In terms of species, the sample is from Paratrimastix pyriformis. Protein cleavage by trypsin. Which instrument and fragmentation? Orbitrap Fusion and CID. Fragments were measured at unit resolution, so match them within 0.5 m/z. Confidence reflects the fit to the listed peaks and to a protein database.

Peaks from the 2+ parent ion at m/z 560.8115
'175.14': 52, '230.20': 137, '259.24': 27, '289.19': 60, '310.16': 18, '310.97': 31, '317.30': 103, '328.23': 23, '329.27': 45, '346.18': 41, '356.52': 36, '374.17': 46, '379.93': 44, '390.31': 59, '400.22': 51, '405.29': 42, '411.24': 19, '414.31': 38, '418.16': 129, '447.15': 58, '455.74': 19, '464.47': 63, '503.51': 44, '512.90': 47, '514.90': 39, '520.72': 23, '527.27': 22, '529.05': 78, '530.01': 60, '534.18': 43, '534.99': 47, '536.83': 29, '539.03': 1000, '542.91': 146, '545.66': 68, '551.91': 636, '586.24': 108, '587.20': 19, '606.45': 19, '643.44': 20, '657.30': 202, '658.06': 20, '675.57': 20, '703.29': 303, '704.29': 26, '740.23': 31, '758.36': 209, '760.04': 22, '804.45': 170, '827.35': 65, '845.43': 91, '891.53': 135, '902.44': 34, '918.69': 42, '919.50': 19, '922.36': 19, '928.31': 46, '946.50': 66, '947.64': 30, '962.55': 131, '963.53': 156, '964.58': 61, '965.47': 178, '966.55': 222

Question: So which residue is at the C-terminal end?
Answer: That is arginine (R).

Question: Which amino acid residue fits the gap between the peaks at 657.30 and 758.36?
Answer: The spacing comes out at 101.06. That corresponds to threonine (T), residue mass 101.05.

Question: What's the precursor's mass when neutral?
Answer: Taking the proton mass 1.00728 off the m/z and then multiplying by 2 gives 1119.608 Da.

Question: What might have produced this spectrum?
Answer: [TMT6plex]-STPAATSTR, probability 99%

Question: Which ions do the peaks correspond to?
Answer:
ion	m/z
y1	175.14
a1	289.19
b1	317.30
y3-NH3	346.18
a2	390.31
b2-H2O	400.22
b2	418.16
y4-NH3	447.15
prec-H2O++	551.91
b4	586.24
b4 isotope	587.20
b5	657.30
y7	703.29
y7 isotope	704.29
b6	758.36
y8	804.45
b7-H2O	827.35
b7	845.43
b8	946.50
b8 isotope	947.64

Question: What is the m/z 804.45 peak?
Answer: The signal at m/z 804.45 is annotated y8: the last 8 residues (TPAATSTR), charge 1+.

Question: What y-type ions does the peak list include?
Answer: y1, y7 and y8.

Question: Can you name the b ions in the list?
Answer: b1, b2, b4, b5, b6, b7 and b8.

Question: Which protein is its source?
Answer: Histone H1/5 (PAPYR_8707, A0ABQ8UA44), residues 228 to 236.